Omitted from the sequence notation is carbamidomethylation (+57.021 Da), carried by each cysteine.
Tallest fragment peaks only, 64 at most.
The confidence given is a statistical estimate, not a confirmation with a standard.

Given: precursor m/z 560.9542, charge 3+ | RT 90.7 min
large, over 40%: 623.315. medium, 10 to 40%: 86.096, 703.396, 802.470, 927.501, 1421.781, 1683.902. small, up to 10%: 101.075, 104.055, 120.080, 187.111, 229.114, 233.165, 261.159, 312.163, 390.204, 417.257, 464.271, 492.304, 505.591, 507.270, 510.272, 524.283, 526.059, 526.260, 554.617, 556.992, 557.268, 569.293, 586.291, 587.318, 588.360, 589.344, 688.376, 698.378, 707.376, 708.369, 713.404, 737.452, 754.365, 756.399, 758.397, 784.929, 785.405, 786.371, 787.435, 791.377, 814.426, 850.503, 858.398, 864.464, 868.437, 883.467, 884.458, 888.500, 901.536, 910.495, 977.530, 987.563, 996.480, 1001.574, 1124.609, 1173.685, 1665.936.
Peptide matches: {"GLMGQVVELMPYTSR": "fairly high"}
Modified residues: none
Precursor mass error: +1.9 ppm
Precursor neutral mass: 1679.841 Da
Order not fixed by the main ion series: G1-V6, Y12-R15
Assignments: {"86.10": "immonium L/I", "104.06": "immonium M", "312.16": "y(5) 2+", "526.26": "y(4)", "586.29": "b(6)", "623.32": "y(5)", "754.37": "y(6)", "814.43": "b(8)", "927.50": "b(9)", "996.48": "y(8)"}

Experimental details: Taxonomy: Pseudomonas fluorescens. The sample: material: cells; medium: BHI broth; time: 24 h growth; extract: whole-cell lysate, tryptic digest. Digestion: trypsin. Instrument of acquisition: TripleTOF 6600.